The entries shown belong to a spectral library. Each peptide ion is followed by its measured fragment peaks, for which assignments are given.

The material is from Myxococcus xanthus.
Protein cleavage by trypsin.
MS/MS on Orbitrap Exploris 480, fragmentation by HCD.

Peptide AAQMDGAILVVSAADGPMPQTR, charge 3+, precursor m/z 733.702
mass:251.142 | intensity:104 | ann:y_4++; mass:268.165 | intensity:162; mass:270.108 | intensity:114 | ann:int DGP; mass:271.140 | intensity:234 | ann:b_3+; mass:276.166 | intensity:69 | ann:y_2+; mass:345.141 | intensity:102 | ann:int SAAD; mass:357.177 | intensity:67 | ann:int DGAI; mass:365.188 | intensity:121 | ann:y_6++;
mass:375.133 | intensity:68 | ann:int QMD; mass:393.700 | intensity:82 | ann:y_7++; mass:402.175 | intensity:55; mass:414.716 | intensity:66; mass:436.222 | intensity:175; mass:484.250 | intensity:77 | ann:y_4-NH3+; mass:485.755 | intensity:222; mass:501.279 | intensity:755 | ann:y_4+;
mass:517.207 | intensity:82 | ann:b_5+; mass:535.291 | intensity:104; mass:569.800 | intensity:91; mass:632.319 | intensity:65 | ann:y_5+; mass:645.264 | intensity:181 | ann:b_7+; mass:675.862 | intensity:77; mass:729.370 | intensity:713 | ann:y_6+; mass:752.439 | intensity:56;
mass:758.349 | intensity:383 | ann:b_8+; mass:768.908 | intensity:59 | ann:y_15-H2O++; mass:769.397 | intensity:83; mass:786.392 | intensity:1000 | ann:y_7+; mass:800.406 | intensity:60; mass:854.423 | intensity:57; mass:871.434 | intensity:430 | ann:b_9+; mass:901.419 | intensity:665 | ann:y_8+;
mass:954.452 | intensity:90 | ann:y_9-H2O+; mass:970.501 | intensity:252 | ann:b_10+; mass:972.457 | intensity:467 | ann:y_9+; mass:1043.494 | intensity:207 | ann:y_10+; mass:1065.603 | intensity:66; mass:1112.527 | intensity:90; mass:1130.524 | intensity:412 | ann:y_11+; mass:1229.594 | intensity:139 | ann:y_12+
Probability correct: 0.99

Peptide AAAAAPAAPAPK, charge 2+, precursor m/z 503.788
mass:257.161 | intensity:158 | ann:a_4+; mass:281.051 | intensity:98; mass:285.156 | intensity:478 | ann:b_4+; mass:299.061 | intensity:117; mass:300.062 | intensity:127; mass:311.171 | intensity:142 | ann:int AAAP; mass:326.195 | intensity:305 | ann:y_7++; mass:328.200 | intensity:81 | ann:a_5+;
mass:356.195 | intensity:85 | ann:b_5+; mass:408.223 | intensity:119 | ann:int PAAPA; mass:412.257 | intensity:272 | ann:y_4+; mass:416.037 | intensity:136; mass:419.725 | intensity:94; mass:432.210 | intensity:120; mass:448.234 | intensity:108; mass:451.768 | intensity:112;
mass:483.292 | intensity:85 | ann:y_5+; mass:486.267 | intensity:70; mass:495.281 | intensity:70 | ann:prec-NH3++; mass:495.755 | intensity:122; mass:496.253 | intensity:135; mass:545.305 | intensity:121; mass:554.337 | intensity:73 | ann:y_6+; mass:560.278 | intensity:210;
mass:576.371 | intensity:74; mass:595.322 | intensity:92 | ann:b_8+; mass:651.382 | intensity:1000 | ann:y_7+; mass:659.350 | intensity:124; mass:710.347 | intensity:257; mass:717.350 | intensity:87; mass:722.421 | intensity:262 | ann:y_8+; mass:764.359 | intensity:128;
mass:774.374 | intensity:767; mass:780.365 | intensity:191; mass:793.461 | intensity:142 | ann:y_9+; mass:822.409 | intensity:165; mass:831.495 | intensity:81; mass:864.500 | intensity:111 | ann:y_10+; mass:909.406 | intensity:68; mass:934.389 | intensity:93
Probability correct: 0.99